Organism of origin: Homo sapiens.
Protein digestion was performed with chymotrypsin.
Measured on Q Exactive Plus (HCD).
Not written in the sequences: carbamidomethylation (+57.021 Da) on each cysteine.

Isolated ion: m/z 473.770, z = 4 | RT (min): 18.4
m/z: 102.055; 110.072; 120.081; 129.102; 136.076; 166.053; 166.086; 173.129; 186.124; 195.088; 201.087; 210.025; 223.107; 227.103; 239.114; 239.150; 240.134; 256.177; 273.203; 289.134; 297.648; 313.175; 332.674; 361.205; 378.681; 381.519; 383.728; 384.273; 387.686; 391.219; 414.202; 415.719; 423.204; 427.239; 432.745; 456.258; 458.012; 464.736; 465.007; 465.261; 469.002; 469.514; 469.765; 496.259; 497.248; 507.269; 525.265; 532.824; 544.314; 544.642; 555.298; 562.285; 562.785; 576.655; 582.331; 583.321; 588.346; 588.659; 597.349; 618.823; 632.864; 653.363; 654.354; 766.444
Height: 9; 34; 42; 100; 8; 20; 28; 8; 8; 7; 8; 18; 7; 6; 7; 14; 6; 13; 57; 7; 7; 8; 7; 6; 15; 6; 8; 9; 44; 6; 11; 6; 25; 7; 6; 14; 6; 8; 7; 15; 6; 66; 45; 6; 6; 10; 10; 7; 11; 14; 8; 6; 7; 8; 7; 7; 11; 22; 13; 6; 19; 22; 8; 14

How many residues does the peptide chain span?
Number of residues: 17.

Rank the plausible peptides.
{"KDQQKAEGKIIKKSSGF": "almost certain"}

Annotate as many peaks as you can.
[(166.09, "y1 +F"), (223.11, "y2 +G"), (525.27, "y5 +KSS"), (653.36, "y6 +K"), (766.44, "y7 +I"), (383.73, "y7++"), (532.82, "y10++ +GKI"), (597.35, "y11++ +E"), (632.86, "y12++ +A"), (588.66, "y16+++"), (507.27, "b9++"), (588.35, "y11-H2O++"), (227.10, "b2-NH3"), (555.30, "b10-NH3++"), (469.51, "precursor-NH3++++"), (456.26, "internal QQKA"), (102.06, "Imm-E"), (120.08, "Imm-F"), (469.77, "precursor-NH3++++ isotope")]

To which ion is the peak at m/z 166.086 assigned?
m/z: 166.086 | Ion: y1 | Description: the last residue (F), charge 1+

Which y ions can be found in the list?
y1, y2, y5, y6, y7, y10, y11, y12 and y16.

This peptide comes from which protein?
Probable ATP-dependent RNA helicase DDX46 (DDX46, Q7L014), residues 757 to 773.